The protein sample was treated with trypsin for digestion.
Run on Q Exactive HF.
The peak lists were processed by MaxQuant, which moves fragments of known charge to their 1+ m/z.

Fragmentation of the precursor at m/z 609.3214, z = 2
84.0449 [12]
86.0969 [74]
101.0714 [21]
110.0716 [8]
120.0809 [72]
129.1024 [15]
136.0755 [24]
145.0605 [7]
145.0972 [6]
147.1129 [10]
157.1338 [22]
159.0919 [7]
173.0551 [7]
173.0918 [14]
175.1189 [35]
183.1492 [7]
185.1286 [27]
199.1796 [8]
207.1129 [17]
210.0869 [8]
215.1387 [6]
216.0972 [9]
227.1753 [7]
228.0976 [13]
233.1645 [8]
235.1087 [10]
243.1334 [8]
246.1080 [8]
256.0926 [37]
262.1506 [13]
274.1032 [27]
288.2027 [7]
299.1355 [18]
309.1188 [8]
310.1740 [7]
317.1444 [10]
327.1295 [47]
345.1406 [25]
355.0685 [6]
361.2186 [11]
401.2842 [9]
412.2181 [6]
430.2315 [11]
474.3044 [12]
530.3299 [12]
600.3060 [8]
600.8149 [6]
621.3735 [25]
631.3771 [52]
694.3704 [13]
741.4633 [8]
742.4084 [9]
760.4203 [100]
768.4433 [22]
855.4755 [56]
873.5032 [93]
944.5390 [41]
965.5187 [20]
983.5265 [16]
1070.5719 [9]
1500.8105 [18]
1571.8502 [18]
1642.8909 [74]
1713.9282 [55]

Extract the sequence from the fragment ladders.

At charge 2+, a precursor m/z of 609.3214 gives a neutral mass of 1216.628 Da.

y series, read from the C-terminus, starting from water plus a proton (19.018):
y1 175.1189: +156.1011 = R
y2 262.1506: +87.0317 = S
y3 361.2186: +99.0680 = V
y4 474.3044: +113.0858 = L/I
y5 621.3735: +147.0691 = F
y6 768.4433: +147.0698 = F
y7 855.4755: +87.0322 = S
y8 983.5265: +128.0510 = Q
y9 1070.5719: +87.0454 = S
Remaining mass between the last y ion and MH+: 147.06 = F

The sequence assigned to this spectrum is FSQSFFLVSR, and its computed mass is 1216.624 Da. Telling L from I takes more than these masses.

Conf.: almost certain
Peak annotations: 86.0969 is imm(L/I), 120.0809 is imm(F), 855.4755 is y7, 175.1189 is y1, 621.3735 is y5, 768.4433 is y6, 101.0714 is imm(Q), 965.5187 is y8-H2O, 207.1129 is a2, 983.5265 is y8, 262.1506 is y2, 84.0449 is imm(Q-NH3), 474.3044 is y4, 361.2186 is y3, 235.1087 is b2, 1070.5719 is y9, 600.3060 is parent-H2O++, 600.8149 is parent-NH3++